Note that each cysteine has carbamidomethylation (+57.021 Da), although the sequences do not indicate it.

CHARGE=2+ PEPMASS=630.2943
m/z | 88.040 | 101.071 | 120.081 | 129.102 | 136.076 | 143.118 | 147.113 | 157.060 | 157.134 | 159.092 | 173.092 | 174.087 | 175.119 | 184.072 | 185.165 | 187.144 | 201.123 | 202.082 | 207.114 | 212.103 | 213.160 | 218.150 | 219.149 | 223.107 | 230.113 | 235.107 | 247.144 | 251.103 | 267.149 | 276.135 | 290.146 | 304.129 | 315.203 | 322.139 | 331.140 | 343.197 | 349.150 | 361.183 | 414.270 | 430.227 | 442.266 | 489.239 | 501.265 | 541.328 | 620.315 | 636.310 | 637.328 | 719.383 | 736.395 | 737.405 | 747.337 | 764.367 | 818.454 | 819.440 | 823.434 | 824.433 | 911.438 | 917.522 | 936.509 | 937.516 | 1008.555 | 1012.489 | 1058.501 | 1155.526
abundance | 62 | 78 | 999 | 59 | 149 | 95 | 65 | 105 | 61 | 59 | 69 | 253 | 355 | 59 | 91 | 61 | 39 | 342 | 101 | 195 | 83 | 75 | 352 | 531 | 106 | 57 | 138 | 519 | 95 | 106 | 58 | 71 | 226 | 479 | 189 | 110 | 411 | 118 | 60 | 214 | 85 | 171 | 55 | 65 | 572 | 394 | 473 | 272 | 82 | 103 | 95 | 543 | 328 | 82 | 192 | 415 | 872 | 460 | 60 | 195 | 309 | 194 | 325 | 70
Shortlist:
1. NSFFQFQADR	0.99
Modified residues: none
Chemical formula: C57H78N16O17
Observed mass: 1258.574 Da
Explained peaks: 175.119 -> y1; 290.146 -> y2; 361.183 -> y3; 489.239 -> y4; 636.310 -> y5; 764.367 -> y6; 911.438 -> y7; 1058.501 -> y8; 202.082 -> b2; 349.150 -> b3; 747.337 -> y6-NH3; 184.072 -> b2-H2O; 331.140 -> b3-H2O; 174.087 -> a2; 88.040 -> Imm-D; 101.071 -> Imm-Q; 120.081 -> Imm-F

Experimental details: In terms of species, the sample is from Arabidopsis thaliana. Proteins were digested with trypsin. Recorded on Q Exactive HF. Peaks come from MaxQuant's processed lists, in which most multiply charged fragments are given as 1+.